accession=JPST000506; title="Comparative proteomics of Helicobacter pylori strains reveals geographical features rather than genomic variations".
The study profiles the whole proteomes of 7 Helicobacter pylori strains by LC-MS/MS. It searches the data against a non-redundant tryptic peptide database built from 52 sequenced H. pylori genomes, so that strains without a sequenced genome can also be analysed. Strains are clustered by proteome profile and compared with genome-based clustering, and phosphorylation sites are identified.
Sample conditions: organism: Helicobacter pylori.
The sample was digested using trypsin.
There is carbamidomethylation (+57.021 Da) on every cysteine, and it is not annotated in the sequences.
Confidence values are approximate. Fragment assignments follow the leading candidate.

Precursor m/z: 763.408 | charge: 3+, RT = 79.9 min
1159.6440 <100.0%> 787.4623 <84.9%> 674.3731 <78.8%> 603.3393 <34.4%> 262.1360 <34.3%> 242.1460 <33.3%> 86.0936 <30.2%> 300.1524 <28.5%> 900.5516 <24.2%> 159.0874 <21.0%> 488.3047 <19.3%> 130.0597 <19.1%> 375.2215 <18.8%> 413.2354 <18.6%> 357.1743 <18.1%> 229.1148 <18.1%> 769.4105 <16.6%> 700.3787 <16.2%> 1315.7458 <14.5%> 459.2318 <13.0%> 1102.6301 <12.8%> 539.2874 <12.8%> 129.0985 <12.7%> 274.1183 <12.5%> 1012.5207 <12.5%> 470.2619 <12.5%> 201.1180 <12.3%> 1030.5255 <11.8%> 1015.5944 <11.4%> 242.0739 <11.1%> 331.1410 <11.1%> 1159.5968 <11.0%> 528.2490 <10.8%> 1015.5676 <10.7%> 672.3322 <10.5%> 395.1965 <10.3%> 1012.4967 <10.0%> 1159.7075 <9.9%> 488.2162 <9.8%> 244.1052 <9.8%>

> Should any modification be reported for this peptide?
No, nothing to report.

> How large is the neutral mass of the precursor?
Subtract 1.00728 from the m/z and multiply the result by 3: 2287.202 Da.

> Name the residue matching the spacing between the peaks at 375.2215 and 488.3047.
For a gap of 113.0832, the match is leucine or isoleucine (L/I), with residue mass 113.0841.

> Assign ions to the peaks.
262.1360 is y2 +DK, 375.2215 is y3 +I, 488.3047 is y4 +I, 603.3393 is y5 +D, 674.3731 is y6 +A, 787.4623 is y7 +L, 900.5516 is y8 +L, 1015.5676 is y9 +D, 242.1460 is b2 +IQ, 470.2619 is b4 +LD, 700.3787 is b6 +MV, 1012.4967 is b9-H2O, 274.1183 is internal-SW, 331.1410 is internal-SWG, 488.2162 is internal-QLDM, 86.0936 is imm(L/I)

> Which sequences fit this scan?
IQLDMVSWGVGSDLLADIIDK
Reliability: 0.99

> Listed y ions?
y2, y3, y4, y5, y6, y7, y8 and y9.

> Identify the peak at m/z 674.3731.
m/z 674.3731: y6, the last 6 residues (ADIIDK), charge 1+.

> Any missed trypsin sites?
None present.